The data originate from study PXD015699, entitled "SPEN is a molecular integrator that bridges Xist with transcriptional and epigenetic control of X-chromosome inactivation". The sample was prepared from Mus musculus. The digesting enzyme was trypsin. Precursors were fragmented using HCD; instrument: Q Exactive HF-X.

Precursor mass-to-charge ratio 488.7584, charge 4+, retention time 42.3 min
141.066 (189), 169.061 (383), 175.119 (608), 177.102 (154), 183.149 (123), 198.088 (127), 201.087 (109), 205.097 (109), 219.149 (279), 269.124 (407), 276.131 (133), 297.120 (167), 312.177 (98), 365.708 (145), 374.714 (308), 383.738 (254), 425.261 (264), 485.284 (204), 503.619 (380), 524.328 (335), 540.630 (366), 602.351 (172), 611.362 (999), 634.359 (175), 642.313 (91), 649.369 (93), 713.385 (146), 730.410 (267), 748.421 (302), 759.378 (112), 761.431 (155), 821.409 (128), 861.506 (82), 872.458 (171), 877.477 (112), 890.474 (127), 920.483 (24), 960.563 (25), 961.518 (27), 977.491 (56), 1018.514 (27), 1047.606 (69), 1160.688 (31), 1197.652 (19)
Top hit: EGGAEGGPHLSVLHSVLHR
Est. probability: 0.99
Modified residues: none | Formula: C84H134N28O26 | Theoretical neutral mass: 1951.0024 Da | Precursor error: +1.1 ppm | Explained intensity: 53% | Bond coverage: 10 of 18 | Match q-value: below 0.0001 | Protein's organism: Mus musculus | Observed mass: 1951.004 Da | Stretches of unproven order: E1-E5, G6-H9, S11-V12
Interpreted peaks:
* 611.362 = y5
* 175.119 = y1
* 169.061 = b2-18
* 503.619 = y14^3
* 524.328 = y4
* 374.714 = y6^2
* 748.421 = y6
* 730.410 = y6-18
* 425.261 = y3
* 297.120 = b4-18
* 365.708 = y6-18^2
* 201.087 = int(AE)
* 312.177 = y2
* 861.506 = y7
* 1047.606 = y9
* 1160.688 = y10